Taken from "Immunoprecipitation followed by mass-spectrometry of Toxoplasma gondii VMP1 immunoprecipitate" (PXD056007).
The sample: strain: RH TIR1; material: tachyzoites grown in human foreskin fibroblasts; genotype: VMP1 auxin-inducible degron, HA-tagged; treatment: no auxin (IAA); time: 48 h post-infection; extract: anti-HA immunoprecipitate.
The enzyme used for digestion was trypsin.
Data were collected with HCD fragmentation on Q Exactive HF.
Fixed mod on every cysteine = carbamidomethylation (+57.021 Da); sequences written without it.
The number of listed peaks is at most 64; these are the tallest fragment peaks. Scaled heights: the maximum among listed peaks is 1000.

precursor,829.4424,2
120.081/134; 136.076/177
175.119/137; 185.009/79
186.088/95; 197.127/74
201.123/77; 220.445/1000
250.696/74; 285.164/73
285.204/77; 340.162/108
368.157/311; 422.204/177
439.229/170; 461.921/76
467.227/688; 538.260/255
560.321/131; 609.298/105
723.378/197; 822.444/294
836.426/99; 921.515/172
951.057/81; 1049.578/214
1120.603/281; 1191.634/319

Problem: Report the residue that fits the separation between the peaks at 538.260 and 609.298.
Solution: Observed 71.038, residue mass 71.037, matched to alanine (A).

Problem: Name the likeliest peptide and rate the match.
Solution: [Gln->pyro-Glu]-QAANVAAQVVYANSLR, 90%

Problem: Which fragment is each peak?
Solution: 136.076 = Y immonium; 175.119 = y1; 186.088 = AN internal; 201.123 = SL internal; 340.162 = a4; 368.157 = b4; 439.229 = a5; 467.227 = b5; 538.260 = b6; 560.321 = y5; 609.298 = b7; 723.378 = y6; 822.444 = y7; 836.426 = b9; 921.515 = y8; 1049.578 = y9; 1120.603 = y10; 1191.634 = y11

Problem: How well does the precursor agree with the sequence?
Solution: Taking 829.4365 as the calculated m/z, the error equals +7.2 ppm.

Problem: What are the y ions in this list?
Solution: y1, y5, y6, y7, y8, y9, y10 and y11.